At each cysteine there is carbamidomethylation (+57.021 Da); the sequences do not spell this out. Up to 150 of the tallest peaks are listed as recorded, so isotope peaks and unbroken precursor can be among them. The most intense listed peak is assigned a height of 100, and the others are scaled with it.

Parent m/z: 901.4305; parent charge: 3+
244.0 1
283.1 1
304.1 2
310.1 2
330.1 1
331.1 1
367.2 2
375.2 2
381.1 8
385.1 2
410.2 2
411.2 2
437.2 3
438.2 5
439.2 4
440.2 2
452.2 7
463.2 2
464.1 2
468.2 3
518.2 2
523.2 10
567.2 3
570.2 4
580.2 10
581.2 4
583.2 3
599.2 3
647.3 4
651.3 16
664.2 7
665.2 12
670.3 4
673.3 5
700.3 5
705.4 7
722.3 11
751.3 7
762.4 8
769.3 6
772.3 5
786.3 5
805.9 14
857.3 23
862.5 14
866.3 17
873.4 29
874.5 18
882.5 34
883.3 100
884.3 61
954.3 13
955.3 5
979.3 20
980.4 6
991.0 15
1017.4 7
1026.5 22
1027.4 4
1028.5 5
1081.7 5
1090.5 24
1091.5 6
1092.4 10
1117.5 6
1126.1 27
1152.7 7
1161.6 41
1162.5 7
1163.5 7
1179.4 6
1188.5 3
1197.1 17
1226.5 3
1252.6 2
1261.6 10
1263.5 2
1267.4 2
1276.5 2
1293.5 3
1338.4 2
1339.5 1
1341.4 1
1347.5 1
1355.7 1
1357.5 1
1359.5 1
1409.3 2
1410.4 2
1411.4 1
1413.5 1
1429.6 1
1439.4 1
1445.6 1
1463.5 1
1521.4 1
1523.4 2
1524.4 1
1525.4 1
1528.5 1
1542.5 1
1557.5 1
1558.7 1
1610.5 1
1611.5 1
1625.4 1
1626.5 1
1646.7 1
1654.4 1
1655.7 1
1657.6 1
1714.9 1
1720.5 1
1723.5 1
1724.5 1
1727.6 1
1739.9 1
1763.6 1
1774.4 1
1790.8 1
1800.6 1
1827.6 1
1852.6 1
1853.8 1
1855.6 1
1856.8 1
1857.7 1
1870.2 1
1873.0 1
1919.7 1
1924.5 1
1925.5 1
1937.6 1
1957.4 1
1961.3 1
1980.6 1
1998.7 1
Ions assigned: 310.1 y2 +ER[Label:13C(6)], 381.1 y3 +A, 452.2 y4 +A, 523.2 y5 +A, 651.3 y6 +Q, 722.3 y7 +A, 979.3 y9 +EQ, 1092.4 y10 +L, 1179.4 y11 +S, 1293.5 y12 +N, 1028.5 y20 2+, 518.2 b5, 883.3 b8 +EHV, 954.3 b9 +A, 670.3 b13 2+, 762.4 b15 2+ +AN, 805.9 b16 2+ +S, 862.5 b17 2+ +L, 991.0 b19 2+ +EQ, 1026.5 b20 2+ +A, 1090.5 b21 2+ +Q, 1126.1 b22 2+ +A, 1161.6 b23 2+ +A, 1197.1 b24 2+ +A, 1261.6 b25 2+ +E, 1017.4 b20-H2O 2+, 1152.7 b23-H2O 2+, 1252.6 b25-H2O 2+, 884.3 b8 isotope, 955.3 b9 isotope, 980.4 y9 isotope
Top candidate: M[Oxidation]AEIGEHVAPSEAANSLEQAQAAAER[Label:13C(6)] (prob. 99%)
Mods: oxidation on M1 and a heavy SILAC label on R26
Elemental formula: C104[13C]6H178N34O43S
Calculated monoisotopic mass: 2701.2709 Da
Precursor error: -0.5 ppm
Cleavages seen: 16 of 25
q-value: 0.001
From protein: Multifunctional protein CAD (CAD, P27708)
Measured neutral mass: 2701.270 Da
Order not fixed by the main ion series: M1-G5, H7-V8, P10-A13, E18-Q19

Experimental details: organism=Homo sapiens. Sample conditions: strain: 293T; material: cell lysate; extract: streptavidin affinity purification. Digestion: trypsin. Note that the instrument was LTQ Orbitrap Velos. Low-resolution MS/MS; allow 0.5 m/z on fragment masses.